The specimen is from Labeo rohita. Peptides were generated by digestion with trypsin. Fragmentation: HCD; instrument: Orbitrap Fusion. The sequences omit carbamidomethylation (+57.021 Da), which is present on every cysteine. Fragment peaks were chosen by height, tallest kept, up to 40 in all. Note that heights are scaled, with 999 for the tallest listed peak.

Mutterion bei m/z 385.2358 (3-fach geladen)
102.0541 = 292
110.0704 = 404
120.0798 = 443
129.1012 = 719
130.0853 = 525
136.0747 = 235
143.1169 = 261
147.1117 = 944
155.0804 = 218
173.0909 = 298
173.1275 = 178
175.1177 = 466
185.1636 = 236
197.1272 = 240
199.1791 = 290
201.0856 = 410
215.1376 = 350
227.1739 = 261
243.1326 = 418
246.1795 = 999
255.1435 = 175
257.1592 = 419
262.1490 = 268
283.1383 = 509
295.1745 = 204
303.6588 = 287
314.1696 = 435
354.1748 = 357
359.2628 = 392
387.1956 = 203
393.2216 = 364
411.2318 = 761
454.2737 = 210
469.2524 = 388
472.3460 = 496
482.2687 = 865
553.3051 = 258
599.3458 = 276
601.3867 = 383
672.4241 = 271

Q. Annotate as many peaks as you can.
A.
* 147.11 = y1
* 246.18 = y2
* 359.26 = y3
* 472.35 = y4
* 601.39 = y5
* 672.42 = y6
* 257.16 = b3
* 411.23 = b5
* 482.27 = b6
* 553.31 = b7
* 129.10 = y1-18
* 130.09 = y1-17
* 120.08 = b3-18(2+)
* 393.22 = b5-18
* 454.27 = a6
* 155.08 = internal-GP
* 173.09 = internal-AE-28
* 199.18 = internal-LI-28
* 201.09 = internal-AE
* 215.14 = internal-EL-28
* 227.17 = internal-LI
* 243.13 = internal-EL
* 283.14 = internal-AGPG
* 314.17 = internal-AEL
* 102.05 = E immonium

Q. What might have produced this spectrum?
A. KAGPGAAELIVK
Confidence: 99%

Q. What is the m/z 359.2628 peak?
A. mz=359.2628; ion=y3; description=the last 3 residues (IVK), charge 1+

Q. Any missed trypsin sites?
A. The number of missed sites is 1: after K1.